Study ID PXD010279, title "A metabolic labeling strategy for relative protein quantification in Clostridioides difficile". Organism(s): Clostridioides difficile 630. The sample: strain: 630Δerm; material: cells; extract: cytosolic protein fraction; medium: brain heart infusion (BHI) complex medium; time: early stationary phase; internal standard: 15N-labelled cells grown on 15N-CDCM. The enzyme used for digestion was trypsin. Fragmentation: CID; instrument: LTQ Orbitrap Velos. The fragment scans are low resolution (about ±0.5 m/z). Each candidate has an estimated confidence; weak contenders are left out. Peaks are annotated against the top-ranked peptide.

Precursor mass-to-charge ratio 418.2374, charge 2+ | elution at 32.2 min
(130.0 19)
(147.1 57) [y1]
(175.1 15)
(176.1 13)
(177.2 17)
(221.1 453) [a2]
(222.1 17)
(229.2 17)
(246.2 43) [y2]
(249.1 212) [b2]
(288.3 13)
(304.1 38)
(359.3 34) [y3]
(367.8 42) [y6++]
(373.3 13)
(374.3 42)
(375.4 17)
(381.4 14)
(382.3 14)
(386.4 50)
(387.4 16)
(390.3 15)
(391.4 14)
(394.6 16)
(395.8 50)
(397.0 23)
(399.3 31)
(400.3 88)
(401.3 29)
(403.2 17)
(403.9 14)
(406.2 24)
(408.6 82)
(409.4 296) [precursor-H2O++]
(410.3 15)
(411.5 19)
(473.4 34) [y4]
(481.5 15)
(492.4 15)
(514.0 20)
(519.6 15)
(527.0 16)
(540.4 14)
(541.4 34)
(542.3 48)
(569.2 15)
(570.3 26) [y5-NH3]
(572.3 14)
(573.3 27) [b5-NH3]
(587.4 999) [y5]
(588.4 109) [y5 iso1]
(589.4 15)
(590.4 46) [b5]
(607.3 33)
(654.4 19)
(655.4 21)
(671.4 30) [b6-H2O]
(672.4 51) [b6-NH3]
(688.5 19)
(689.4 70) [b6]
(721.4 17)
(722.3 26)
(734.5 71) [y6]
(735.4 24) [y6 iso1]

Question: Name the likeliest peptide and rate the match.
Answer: TFNNLVK
How sure: 0.99
Other contenders: none

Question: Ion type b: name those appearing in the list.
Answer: b2, b5 and b6.

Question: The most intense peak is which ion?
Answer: m/z: 587.4 | Ion: y5 | Description: the last 5 residues (NNLVK), charge 1+

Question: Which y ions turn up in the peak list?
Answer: y1, y2, y3, y4, y5 and y6.

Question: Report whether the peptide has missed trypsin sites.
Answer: No, none.